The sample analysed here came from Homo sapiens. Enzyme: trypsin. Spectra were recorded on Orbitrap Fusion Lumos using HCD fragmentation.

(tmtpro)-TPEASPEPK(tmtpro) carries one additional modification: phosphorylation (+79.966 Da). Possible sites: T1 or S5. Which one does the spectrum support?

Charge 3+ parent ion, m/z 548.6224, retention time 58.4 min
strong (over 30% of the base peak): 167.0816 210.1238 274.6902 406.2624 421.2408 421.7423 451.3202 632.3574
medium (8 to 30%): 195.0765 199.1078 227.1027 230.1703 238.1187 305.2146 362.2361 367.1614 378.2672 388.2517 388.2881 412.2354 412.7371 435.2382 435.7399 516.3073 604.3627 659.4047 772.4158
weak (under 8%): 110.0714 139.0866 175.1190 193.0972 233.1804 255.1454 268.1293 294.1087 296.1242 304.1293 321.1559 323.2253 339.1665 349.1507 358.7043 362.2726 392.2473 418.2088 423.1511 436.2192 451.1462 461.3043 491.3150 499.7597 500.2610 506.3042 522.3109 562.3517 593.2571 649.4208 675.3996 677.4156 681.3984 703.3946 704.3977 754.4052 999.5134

site: S5 | peptide: (tmtpro)-TPEAS(ph)PEPK(tmtpro). A modification at S5 accounts for b(1) at 406.2624, b(3) at 632.3574 and b(4) at 703.3946, whereas one at T1 does not.

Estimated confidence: firm, 99%
Peak labels: b(1) (406.2624), b(3) (632.3574), y(1) (451.3202), y(2)^2+ (274.6902), intact tag (305.2146), b(5)-98 (772.4158), y(3)-18 (659.4047), a(3) (604.3627), a(1) (378.2672), b(4) (703.3946), y(3) (677.4156), a(4) (675.3996)